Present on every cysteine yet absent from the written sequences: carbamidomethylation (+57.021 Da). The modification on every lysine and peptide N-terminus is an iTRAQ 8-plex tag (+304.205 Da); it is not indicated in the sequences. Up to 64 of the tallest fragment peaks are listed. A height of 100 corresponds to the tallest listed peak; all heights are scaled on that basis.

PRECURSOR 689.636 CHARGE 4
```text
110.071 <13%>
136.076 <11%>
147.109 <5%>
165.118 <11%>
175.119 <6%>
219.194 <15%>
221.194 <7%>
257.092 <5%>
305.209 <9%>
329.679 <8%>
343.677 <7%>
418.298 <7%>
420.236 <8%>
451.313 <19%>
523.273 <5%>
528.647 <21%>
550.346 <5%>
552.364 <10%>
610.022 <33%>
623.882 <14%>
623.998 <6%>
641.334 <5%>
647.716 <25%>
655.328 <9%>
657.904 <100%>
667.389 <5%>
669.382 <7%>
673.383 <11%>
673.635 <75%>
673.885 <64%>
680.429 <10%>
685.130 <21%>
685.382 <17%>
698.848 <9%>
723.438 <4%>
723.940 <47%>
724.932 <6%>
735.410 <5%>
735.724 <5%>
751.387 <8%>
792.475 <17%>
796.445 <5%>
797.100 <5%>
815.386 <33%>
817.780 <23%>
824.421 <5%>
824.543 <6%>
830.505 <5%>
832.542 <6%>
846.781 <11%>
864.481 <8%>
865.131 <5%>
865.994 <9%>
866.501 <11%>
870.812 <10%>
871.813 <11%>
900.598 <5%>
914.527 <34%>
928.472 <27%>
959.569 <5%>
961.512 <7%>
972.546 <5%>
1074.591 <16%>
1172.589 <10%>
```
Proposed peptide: M[Oxidation]AYELPFHSLFKDTK
ID confidence: secure, 99%
Mods: oxidation on M1
Molecular formula: C107[13C]21H199N28[15N]3O33S
Monoisotopic mass: 2754.5183 Da
Backbone bonds with an ion: 11 of 14
Precursor neutral mass: 2754.515 Da
Residues whose order the peaks leave open: M1-E4
Peak annotations: 110.07 -> imm. H, 136.08 -> imm. Y, 305.21 -> tag ion, 451.31 -> y1, 528.65 -> y8³⁺, 550.35 -> y4²⁺, 552.36 -> y2, 610.02 -> y10³⁺, 623.88 -> y5²⁺, 647.72 -> y11³⁺, 655.33 -> b8²⁺, 667.39 -> y3, 673.64 -> parent-CH4SO⁴⁺, 673.89 -> parent-CH4SO⁴⁺+i, 680.43 -> y6²⁺, 685.13 -> parent-H2O⁴⁺, 685.38 -> parent-NH3⁴⁺, 698.85 -> b9²⁺, 723.94 -> y7²⁺, 751.39 -> b4-CH4SO, 792.48 -> y8²⁺, 796.45 -> internal FKDT, 815.39 -> b4, 865.99 -> y9²⁺, 866.50 -> y9²⁺+i, 914.53 -> y10²⁺, 928.47 -> b5, 1172.59 -> b7

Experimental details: Species of origin: Phaeodactylum tricornutum. Sample details: material: cells. The proteins underwent trypsin digestion. Instrument = LTQ Orbitrap Velos.